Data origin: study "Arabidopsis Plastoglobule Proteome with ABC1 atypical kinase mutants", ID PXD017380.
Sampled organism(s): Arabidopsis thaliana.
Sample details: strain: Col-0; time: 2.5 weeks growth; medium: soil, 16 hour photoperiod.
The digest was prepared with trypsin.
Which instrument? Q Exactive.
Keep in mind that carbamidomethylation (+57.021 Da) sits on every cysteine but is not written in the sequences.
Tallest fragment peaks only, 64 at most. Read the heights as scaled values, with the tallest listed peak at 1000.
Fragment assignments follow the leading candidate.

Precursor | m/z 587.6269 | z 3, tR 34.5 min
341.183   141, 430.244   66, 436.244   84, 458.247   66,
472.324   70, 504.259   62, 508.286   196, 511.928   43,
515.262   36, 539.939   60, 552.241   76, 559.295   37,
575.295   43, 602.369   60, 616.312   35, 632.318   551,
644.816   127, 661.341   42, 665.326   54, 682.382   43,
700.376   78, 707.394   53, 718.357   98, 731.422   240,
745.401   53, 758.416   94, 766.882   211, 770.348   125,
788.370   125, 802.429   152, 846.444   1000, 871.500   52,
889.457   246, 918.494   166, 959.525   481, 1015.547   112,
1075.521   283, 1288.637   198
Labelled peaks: 504.259 (y4); 515.262 (internal-PFGGVG); 575.295 (y5); 616.312 (y13^2+); 632.318 (y6); 644.816 (y14^2+); 718.357 (y15^2+); 745.401 (y7); 766.882 (y16^2+); 802.429 (y8); 889.457 (y9); 1075.521 (y11); 1288.637 (y14)
Sequence: DLPFGGVGESGIGAYHGK 50%; or DLPFGGVGESGLGAYHGK 50%
Leucine and isoleucine cannot be told apart here.
Observed mass: 1759.859 Da